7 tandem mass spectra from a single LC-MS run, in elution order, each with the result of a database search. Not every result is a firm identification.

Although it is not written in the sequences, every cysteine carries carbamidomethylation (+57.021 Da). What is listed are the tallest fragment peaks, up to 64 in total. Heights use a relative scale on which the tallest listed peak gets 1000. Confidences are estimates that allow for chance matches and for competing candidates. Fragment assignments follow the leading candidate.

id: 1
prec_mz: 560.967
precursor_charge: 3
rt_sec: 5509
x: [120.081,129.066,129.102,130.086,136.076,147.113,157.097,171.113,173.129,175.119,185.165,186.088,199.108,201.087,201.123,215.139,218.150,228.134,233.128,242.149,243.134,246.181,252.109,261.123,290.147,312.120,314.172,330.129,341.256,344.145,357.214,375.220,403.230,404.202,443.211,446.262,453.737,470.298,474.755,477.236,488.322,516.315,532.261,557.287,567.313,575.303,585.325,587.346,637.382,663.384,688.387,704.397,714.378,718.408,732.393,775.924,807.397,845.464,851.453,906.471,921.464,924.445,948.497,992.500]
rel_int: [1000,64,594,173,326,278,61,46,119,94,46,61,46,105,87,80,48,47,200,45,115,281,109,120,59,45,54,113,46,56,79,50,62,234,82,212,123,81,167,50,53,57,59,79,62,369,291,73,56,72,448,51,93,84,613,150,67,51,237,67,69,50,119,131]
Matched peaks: 120.081 -> immonium F | 129.102 -> y1-H2O | 130.086 -> y1-NH3 | 136.076 -> immonium Y | 147.113 -> y1 | 201.087 -> int(EA) | 215.139 -> int(IE-CO) | 233.128 -> int(PY-CO) | 243.134 -> int(IE) | 246.181 -> y2 | 261.123 -> int(PY) | 312.120 -> int(EAE-H2O) | 314.172 -> int(IEA) | 330.129 -> int(EAE) | 341.256 -> b3 | 344.145 -> int(VED) | 357.214 -> y3-H2O | 375.220 -> y3 | 443.211 -> int(IEAE) | 446.262 -> y4 | 470.298 -> b4 | 474.755 -> y8++ | 477.236 -> int(YIEA) | 557.287 -> y5-H2O | 567.313 -> b5-H2O | 575.303 -> y5 | 585.325 -> b5 | 688.387 -> y6 | 704.397 -> a6 | 714.378 -> b6-H2O | 732.393 -> b6 | 851.453 -> y7 | 948.497 -> y8 | 992.500 -> b8
Peptide call: KLVEDFPYIEAEVK at M+1 99%

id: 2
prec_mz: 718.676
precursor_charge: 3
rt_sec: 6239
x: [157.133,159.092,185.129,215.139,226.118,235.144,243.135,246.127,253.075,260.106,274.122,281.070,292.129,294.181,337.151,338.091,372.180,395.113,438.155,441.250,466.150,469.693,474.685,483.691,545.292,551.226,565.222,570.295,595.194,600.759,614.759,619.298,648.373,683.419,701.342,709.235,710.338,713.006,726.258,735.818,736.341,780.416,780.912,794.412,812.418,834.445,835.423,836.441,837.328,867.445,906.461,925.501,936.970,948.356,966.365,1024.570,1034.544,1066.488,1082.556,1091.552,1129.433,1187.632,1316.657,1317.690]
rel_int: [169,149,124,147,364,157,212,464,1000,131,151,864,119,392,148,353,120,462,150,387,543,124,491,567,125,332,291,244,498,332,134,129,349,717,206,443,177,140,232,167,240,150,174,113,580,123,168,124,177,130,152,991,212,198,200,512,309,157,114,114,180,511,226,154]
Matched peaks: 159.092 -> immonium W | 246.127 -> a2 | 274.122 -> b2 | 648.373 -> y5 | 834.445 -> y6 | 1091.552 -> y9 | 1187.632 -> y10-NH3
Peptide call: CLQN(+0.98)SVMDIDAAWPKFEK at M+1 35% or CLQNSVMDIDAAWPKFEK at M+2 15% or CLQ(+0.98)NSVMDIDAAWPKFEK at M+1 5% or something else 45%

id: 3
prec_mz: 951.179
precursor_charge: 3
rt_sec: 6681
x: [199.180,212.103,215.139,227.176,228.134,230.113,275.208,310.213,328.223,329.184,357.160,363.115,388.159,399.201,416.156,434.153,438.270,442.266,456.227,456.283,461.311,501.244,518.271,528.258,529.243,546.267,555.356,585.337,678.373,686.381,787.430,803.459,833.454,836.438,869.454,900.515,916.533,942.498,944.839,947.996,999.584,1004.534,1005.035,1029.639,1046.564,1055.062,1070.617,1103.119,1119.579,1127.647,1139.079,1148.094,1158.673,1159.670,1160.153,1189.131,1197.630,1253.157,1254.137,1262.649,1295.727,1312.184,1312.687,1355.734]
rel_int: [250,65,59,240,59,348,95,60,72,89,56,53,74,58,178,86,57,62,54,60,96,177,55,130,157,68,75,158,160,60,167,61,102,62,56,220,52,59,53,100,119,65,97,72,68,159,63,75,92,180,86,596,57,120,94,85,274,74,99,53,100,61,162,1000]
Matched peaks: 199.180 -> a2 | 227.176 -> b2 | 275.208 -> y2 | 310.213 -> b3-H2O | 328.223 -> b3 | 329.184 -> int(TQV) | 438.270 -> b4-H2O | 442.266 -> int(LTQV) | 456.283 -> b4 | 461.311 -> y4 | 555.356 -> b5 | 803.459 -> y7 | 833.454 -> y14++ | 916.533 -> y8 | 944.839 -> precursor-NH3+++ | 947.996 -> y16++ | 1004.534 -> y17++ | 1005.035 -> y17++ iso1 | 1029.639 -> y9 | 1046.564 -> y18-NH3++ | 1055.062 -> y18++ | 1119.579 -> y19++ | 1139.079 -> y20-H2O++ | 1148.094 -> y20++ | 1158.673 -> y10 | 1159.670 -> y10 iso1 | 1189.131 -> y21-NH3++ | 1197.630 -> y21++ | 1253.157 -> y22-NH3++ | 1295.727 -> y11 | 1312.184 -> y23++ | 1312.687 -> y23++ iso1
Peptide call: LLTQVGETLNDEQLHELINEVSVKK at M+2 99%

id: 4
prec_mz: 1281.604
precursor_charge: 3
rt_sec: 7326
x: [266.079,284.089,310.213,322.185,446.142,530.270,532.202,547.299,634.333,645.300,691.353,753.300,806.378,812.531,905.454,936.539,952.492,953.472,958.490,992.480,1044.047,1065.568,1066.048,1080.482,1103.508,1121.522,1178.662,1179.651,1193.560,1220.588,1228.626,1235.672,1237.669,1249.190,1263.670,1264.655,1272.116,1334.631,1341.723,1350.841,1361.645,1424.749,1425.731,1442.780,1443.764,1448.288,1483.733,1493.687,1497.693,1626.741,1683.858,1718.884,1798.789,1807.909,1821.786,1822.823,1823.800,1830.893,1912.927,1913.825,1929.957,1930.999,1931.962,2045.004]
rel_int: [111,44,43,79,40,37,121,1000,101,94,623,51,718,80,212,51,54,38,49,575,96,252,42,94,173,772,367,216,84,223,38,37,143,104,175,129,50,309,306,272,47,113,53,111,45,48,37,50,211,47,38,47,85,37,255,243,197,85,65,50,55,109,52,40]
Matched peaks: 310.213 -> b3-H2O | 322.185 -> y2 | 530.270 -> y5-NH3 | 547.299 -> y5 | 634.333 -> y6 | 691.353 -> y7 | 806.378 -> y8 | 905.454 -> y9 | 936.539 -> b8 | 992.480 -> y10 | 1065.568 -> b9 | 1103.508 -> y11-H2O | 1121.522 -> y11 | 1178.662 -> b10 | 1220.588 -> y12 | 1334.631 -> y13 | 1341.723 -> b11 | 1361.645 -> b24++ | 1424.749 -> b12-H2O | 1425.731 -> b12-NH3 | 1442.780 -> b12 | 1497.693 -> y14 | 1626.741 -> y15 | 1798.789 -> y17 | 1830.893 -> b16 | 1912.927 -> b17-NH3 | 1913.825 -> y18 | 1929.957 -> b17 | 2045.004 -> b18
Peptide call: LLTMLNLHEIYTGTDDVN(+0.98)GDEYNVESVDGSPGAFR 65% or LLTMLNLHEIYTGTDDVNGDEYNVESVDGSPGAFR at M+1 25%

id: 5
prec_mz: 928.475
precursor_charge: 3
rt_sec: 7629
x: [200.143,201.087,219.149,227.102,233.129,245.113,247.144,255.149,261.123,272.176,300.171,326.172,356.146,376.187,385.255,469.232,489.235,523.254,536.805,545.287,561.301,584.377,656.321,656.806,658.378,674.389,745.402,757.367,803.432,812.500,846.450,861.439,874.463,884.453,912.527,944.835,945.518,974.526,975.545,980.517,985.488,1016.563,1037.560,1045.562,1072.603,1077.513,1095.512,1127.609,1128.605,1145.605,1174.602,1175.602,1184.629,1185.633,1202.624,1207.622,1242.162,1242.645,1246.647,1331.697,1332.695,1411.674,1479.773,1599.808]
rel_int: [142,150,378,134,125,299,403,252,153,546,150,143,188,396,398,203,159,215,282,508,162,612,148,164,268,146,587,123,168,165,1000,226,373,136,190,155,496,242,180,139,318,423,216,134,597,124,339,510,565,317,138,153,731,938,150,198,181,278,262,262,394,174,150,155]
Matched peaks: 272.176 -> a2 | 300.171 -> b2 | 536.805 -> y9++ | 584.377 -> y5 | 812.500 -> y7 | 975.545 -> y8 | 1072.603 -> y9 | 1184.629 -> y20-H2O++ | 1242.162 -> y21++ | 1599.808 -> y14
Peptide call: WLPEELWTKPSEDVPYLDPVIQK at M+1 70% or something else 30%

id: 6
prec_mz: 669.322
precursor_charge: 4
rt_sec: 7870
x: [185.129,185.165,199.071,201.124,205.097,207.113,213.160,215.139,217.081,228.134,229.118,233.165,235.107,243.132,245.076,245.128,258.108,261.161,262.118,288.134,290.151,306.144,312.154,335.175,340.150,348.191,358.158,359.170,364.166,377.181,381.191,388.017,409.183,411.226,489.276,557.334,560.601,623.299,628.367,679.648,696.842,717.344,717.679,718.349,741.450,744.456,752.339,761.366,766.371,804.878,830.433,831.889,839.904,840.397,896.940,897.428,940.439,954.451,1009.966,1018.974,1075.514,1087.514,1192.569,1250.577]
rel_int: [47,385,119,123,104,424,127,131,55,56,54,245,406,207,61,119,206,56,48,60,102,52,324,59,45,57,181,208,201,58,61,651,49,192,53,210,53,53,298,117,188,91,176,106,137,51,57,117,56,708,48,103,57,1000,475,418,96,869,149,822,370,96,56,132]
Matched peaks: 185.129 -> int(IA) | 199.071 -> int(SE-H2O) | 201.124 -> int(DI-CO) | 207.113 -> int(FS-CO) | 215.139 -> int(LE-CO) | 217.081 -> int(SE) | 228.134 -> int(QV) | 229.118 -> int(DI) | 233.165 -> int(FL-CO) | 235.107 -> int(FS) | 243.132 -> int(LE) | 245.076 -> int(ED) | 261.161 -> int(FL) | 262.118 -> int(FN) | 288.134 -> int(AFS-H2O) | 290.151 -> b3 | 306.144 -> int(AFS) | 340.150 -> int(LED-H2O) | 348.191 -> int(SFL) | 358.158 -> int(LED) | 359.170 -> b4-H2O | 377.181 -> b4 | 489.276 -> y4 | 560.601 -> y14+++ | 623.299 -> y10++ | 679.648 -> y17+++ | 696.842 -> y11++ | 717.344 -> y18+++ | 717.679 -> y18+++ iso1 | 761.366 -> y12++ | 766.371 -> b7 | 804.878 -> y13++ | 831.889 -> y14-NH3++ | 840.397 -> y14++ | 896.940 -> y15++ | 954.451 -> y16++ | 1009.966 -> y17-H2O++ | 1018.974 -> y17++ | 1075.514 -> y18++ | 1192.569 -> y20++
Peptide call: AAFSFLEDIASEFNREYGHQVSR at M+1 99%

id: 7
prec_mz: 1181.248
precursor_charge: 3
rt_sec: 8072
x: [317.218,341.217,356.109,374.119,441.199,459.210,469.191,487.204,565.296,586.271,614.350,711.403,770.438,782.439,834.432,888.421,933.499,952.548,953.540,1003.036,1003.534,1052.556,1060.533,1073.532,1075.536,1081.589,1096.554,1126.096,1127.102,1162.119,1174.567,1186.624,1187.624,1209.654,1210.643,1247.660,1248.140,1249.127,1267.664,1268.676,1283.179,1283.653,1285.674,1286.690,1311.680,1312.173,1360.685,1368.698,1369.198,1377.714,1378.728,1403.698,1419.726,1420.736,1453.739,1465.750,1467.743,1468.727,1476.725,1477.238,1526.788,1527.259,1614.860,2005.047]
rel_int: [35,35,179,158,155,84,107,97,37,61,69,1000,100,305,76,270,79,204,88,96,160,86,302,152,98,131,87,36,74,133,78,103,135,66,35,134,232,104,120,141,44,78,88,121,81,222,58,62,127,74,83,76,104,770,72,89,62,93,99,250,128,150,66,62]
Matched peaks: 317.218 -> y3 | 565.296 -> int(PPAEGI) | 614.350 -> y6 | 711.403 -> y7 | 782.439 -> y8 | 834.432 -> b7 | 952.548 -> y10 | 1081.589 -> y11 | 1267.664 -> y12 | 1268.676 -> y12 iso1 | 1453.739 -> y13 | 1465.750 -> b13
Peptide call: TFQKDTIFTNVAVTSDGDFWWEGLAPPAEGIK at M+1 90%

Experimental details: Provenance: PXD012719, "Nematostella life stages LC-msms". The sample analysed here came from Nematostella vectensis. The proteins underwent trypsin digestion. Run on Q Exactive, fragmented with HCD.